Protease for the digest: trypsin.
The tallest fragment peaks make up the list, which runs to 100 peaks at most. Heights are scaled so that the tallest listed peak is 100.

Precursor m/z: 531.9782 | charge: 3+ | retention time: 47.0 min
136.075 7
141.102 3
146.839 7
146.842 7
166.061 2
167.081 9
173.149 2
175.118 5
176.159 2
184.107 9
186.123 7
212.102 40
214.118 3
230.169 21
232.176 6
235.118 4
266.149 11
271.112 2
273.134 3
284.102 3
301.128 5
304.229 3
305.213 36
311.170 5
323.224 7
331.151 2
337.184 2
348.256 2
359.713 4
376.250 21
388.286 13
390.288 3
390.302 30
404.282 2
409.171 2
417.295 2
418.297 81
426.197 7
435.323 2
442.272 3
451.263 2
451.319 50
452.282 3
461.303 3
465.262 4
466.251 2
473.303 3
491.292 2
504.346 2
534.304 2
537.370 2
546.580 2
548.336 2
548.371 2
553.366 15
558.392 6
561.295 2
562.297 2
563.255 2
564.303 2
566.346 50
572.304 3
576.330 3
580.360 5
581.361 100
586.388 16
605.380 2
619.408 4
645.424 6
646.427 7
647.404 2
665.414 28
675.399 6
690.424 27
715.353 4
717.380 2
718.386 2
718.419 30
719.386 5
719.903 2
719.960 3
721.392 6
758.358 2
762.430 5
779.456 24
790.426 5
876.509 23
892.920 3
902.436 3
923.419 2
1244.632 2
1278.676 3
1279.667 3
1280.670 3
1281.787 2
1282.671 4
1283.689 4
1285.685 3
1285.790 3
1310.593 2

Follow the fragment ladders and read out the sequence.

Precursor record: m/z 531.9782 | charge 3+ | neutral mass 1592.913 Da.

y series read C-terminus first; origin at water plus a proton (19.018):
y1 451.319: +432.301 = K(+304.21)
y2 566.346: +115.027 = D
y3 665.414: +99.068 = V
y4 779.456: +114.042 = N
y5 876.509: +97.053 = P
Remainder from the last y ion to MH+: 717.41 = an unassigned stretch

b series | from N-terminus | start H+ (1.007):
b1 418.297: +417.290 = L/I with the terminal +304.21
b2 581.361: +163.064 = Y
b3 718.419: +137.058 = H

The peptide in the match is (+304.21)-IYHPNVDK(+304.21), at 1592.917 Da by calculation. Caveat: nothing in these steps tells L from I.

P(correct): 0.99
Marked peaks: 581.361 -> b2, 418.297 -> b1, 566.346 -> y2, 451.319 -> y1, 212.102 -> int PN, 305.213 -> cleaved tag, 390.302 -> a1, 718.419 -> b3, 665.414 -> y3, 690.424 -> a3, 779.456 -> y4, 876.509 -> y5, 553.366 -> a2, 184.107 -> int PN-28, 136.075 -> imm(Y), 426.197 -> int PNVD, 186.123 -> int NV-28, 311.170 -> int PNV, 762.430 -> y4-17, 301.128 -> int YH, 359.713 -> b3(2+), 465.262 -> b5(2+), 235.118 -> int HP, 273.134 -> int YH-28, 572.304 -> b7(2+), 214.118 -> int NV, 647.404 -> y3-18, 548.336 -> y2-18